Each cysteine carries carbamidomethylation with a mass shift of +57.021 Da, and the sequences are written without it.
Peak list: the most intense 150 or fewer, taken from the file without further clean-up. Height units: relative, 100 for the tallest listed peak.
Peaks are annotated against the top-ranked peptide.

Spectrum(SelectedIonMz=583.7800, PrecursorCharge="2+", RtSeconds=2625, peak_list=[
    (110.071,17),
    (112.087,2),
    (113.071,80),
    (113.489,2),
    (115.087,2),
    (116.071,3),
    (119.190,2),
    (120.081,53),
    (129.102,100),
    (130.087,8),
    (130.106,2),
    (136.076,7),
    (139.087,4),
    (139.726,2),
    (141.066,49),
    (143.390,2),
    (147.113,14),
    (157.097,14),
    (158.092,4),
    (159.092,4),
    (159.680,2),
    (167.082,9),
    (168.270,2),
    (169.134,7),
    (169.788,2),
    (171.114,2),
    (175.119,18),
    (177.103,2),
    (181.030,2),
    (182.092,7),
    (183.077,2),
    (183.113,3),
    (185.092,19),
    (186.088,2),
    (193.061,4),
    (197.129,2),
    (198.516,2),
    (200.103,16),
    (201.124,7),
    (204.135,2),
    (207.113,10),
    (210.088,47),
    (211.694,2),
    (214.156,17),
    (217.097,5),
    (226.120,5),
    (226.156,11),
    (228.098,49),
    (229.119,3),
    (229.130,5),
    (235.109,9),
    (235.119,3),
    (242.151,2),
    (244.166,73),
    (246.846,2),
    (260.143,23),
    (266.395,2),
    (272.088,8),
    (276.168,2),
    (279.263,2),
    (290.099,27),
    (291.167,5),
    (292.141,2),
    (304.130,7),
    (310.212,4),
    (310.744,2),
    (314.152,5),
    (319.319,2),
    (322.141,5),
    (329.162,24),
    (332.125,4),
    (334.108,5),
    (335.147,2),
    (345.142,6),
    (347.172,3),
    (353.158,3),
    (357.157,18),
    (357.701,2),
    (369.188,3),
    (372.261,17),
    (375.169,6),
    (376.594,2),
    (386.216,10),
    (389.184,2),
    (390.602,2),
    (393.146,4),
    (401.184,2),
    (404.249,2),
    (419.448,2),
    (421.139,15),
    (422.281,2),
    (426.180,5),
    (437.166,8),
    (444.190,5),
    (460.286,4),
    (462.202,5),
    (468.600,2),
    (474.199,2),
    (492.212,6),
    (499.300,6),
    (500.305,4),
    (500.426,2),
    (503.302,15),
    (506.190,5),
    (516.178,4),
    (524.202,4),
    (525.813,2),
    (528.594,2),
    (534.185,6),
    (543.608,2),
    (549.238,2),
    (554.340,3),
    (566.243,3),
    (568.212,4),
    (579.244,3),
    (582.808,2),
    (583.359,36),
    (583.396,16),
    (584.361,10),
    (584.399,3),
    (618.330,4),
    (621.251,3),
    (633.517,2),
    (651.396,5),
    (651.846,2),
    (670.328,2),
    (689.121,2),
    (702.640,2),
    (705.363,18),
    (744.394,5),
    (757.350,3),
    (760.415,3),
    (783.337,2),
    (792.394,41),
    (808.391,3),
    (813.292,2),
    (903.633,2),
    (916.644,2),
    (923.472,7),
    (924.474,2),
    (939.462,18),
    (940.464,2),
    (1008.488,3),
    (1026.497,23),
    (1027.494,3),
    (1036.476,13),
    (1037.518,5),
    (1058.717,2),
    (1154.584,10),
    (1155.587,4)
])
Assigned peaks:
ion	m/z
a1	113.071
immonium F	120.081
y1-H2O	129.102
y1-NH3	130.087
y1-H2O iso1	130.106
b1	141.066
y1	147.113
a2	200.103
internal-SF-CO	207.113
b2-H2O	210.088
internal-SF-H2O	217.097
y2-H2O	226.156
b2	228.098
internal-SF	235.109
y2	244.166
internal-MK	260.143
internal-SSD-H2O	272.088
internal-SSD	290.099
internal-SFS-H2O	304.130
internal-SFS	322.141
internal-SDM	334.108
a3	347.172
b3-H2O	357.157
y3	372.261
b3	375.169
internal-SSDM	421.139
internal-FSSD	437.166
b4-H2O	444.190
b4	462.202
y4	503.302
y5	618.330
y6	705.363
y7	792.394
y8	939.462
y8 iso1	940.464
y9-H2O	1008.488
y9	1026.497
y9 iso1	1027.494
Peptide: (carb)-PSFSSDMKPK [0.99]
Calculated monoisotopic mass: 1165.5438 Da | Error: +1.4 ppm | Share of listed intensity explained: 61% | Measured neutral mass: 1165.545 Da | Stretches of unproven order: none

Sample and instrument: The sample comes from Homo sapiens. Sample conditions: clinical group: histologically normal; time: adult; material: liver; extract: basic reversed-phase peptide fractionation; method: basic reversed-phase fractionation, LTQ Orbitrap Elite; fraction: 01. The digestion used trypsin. Fragmentation | HCD.